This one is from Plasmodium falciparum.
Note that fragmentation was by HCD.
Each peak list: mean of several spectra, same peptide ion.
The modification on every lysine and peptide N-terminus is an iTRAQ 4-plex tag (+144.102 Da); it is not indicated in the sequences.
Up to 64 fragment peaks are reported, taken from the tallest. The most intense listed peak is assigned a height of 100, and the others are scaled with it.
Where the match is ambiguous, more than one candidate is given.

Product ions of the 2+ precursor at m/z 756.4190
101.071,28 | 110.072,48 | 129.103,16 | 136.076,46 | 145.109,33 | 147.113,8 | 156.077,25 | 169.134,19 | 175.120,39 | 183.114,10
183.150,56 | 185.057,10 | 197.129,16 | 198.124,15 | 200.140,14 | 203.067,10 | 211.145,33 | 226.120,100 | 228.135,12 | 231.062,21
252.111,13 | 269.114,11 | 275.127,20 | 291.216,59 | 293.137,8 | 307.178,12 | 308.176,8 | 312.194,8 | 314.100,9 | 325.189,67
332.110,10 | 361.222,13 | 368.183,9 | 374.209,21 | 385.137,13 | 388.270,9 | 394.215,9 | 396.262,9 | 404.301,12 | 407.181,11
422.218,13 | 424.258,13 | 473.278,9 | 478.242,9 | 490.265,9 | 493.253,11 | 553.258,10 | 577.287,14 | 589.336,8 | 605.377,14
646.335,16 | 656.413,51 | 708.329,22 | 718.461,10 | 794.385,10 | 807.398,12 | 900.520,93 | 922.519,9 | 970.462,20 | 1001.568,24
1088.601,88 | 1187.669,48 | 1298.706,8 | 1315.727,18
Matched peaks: y1 +K at 291.216, y2 +L at 404.301, y4 +SN at 605.377, y5 +I at 718.461, b1 +Y at 308.176, b2 +N at 422.218, b3 +A at 493.253, b6 +SVD at 794.385, Imm-Y at 136.076, whole tag at 145.109
Proposed peptides:
1. YNASVDISNLK (high)
Formula: C61[13C]6H110N16[15N]2O21; Theoretical neutral mass: 1510.8235 Da; Residues the ladder does not order: S4-D6, S8-N9